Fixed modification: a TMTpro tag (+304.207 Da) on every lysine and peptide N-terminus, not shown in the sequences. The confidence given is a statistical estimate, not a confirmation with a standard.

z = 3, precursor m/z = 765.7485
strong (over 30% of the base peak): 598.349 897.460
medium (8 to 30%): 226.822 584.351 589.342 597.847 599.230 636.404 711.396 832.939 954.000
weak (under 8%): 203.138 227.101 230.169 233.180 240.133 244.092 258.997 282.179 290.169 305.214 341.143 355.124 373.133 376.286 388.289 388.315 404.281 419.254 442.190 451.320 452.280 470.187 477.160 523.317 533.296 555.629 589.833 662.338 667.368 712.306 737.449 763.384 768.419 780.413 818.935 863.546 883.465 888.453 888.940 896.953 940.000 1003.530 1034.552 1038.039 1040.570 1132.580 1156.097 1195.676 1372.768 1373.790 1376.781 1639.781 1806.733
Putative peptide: NNETKPENEEIVSAI
Confidence: 99%
Modified residues: only the fixed ones
Formula: C86[13C]14H165N21[15N]4O35
Intensity explained: 66%
Bonds covered: 12 of 14
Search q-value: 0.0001
Source protein: Chemotaxis protein (Bd0121, Q6MRG4)
Protein positions: 481-495
Organism: Bdellovibrio bacteriovorus
Neutral mass: 2294.224 Da
Ion assignments: 203.138 is y2 | 227.101 is int PE | 244.092 is int NE | 290.169 is y3 | 305.214 is intact tag | 341.143 is int PEN | 355.124 is int ENE-H2O | 373.133 is int ENE | 419.254 is b1 | 470.187 is int PENE | 533.296 is b2 | 589.342 is b5-H2O^2+ | 589.833 is b5-NH3^2+ | 598.349 is b5^2+ | 599.230 is int PENEE | 662.338 is b3 | 711.396 is b7^2+ | 712.306 is int PENEEI | 763.384 is b4 | 768.419 is b8^2+ | 832.939 is b9^2+ | 888.453 is b10-H2O^2+ | 888.940 is b10-NH3^2+ | 897.460 is b10^2+ | 954.000 is b11^2+ | 1003.530 is b12^2+ | 1038.039 is b13-H2O^2+ | 1195.676 is b5

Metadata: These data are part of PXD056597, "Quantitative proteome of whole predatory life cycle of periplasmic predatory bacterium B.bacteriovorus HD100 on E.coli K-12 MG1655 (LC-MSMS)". Material from Bdellovibrio bacteriovorus HD100 was analysed. Sample details: strain: HD100 and K-12 MG1655; material: cell pellet; genotype: wild type; medium: Ca/HEPES buffer. The digesting enzyme was trypsin. The instrument used was Orbitrap Fusion Lumos.